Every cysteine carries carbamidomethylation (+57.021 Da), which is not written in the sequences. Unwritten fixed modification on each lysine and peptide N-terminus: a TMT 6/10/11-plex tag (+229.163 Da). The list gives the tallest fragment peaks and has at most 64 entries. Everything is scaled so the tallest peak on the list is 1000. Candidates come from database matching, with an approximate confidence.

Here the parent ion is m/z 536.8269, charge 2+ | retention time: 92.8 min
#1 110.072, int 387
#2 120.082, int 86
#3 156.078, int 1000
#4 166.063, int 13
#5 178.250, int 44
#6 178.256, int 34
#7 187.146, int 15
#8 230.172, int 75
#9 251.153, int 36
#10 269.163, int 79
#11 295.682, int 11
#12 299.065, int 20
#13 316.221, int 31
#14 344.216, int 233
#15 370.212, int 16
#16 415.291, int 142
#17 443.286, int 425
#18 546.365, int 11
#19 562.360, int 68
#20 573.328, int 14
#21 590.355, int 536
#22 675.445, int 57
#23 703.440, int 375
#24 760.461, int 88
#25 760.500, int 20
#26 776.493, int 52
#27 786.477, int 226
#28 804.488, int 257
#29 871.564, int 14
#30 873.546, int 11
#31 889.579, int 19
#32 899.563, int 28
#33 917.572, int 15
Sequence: NVFLTLH (99%)
Modified residues: only the fixed ones
Formula: C48[13C]4H82N11[15N]O12
Calculated mass: 1071.6280 Da
Mass error: +10.5 ppm
Explained intensity: 94%
Cleavages seen: 6 of 6
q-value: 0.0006
Species: Desulfitobacterium hafniense
Cleavage: one end was not made by the enzyme
Order not fixed by the main ion series: none
Ion assignments:
m/z 110.07: immonium H
m/z 120.08: immonium F
m/z 156.08: y1
m/z 230.17: cleaved tag
m/z 251.15: y2-H2O
m/z 269.16: y2
m/z 316.22: a1
m/z 344.22: b1
m/z 370.21: y3
m/z 415.29: a2
m/z 443.29: b2
m/z 562.36: a3
m/z 573.33: b3-NH3
m/z 590.36: b3
m/z 675.45: a4
m/z 703.44: b4
m/z 776.49: a5
m/z 786.48: b5-H2O
m/z 804.49: b5
m/z 889.58: a6
m/z 899.56: b6-H2O
m/z 917.57: b6

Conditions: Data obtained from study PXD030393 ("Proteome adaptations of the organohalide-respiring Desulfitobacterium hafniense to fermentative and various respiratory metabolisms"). Sample origin: Desulfitobacterium hafniense DCB-2. Experimental condition: strain: DCB-2; material: cells; extract: OFF-Gel peptide fraction; fraction: 10. Proteins were proteolysed with trypsin. Which instrument and fragmentation? Orbitrap Fusion Lumos and HCD.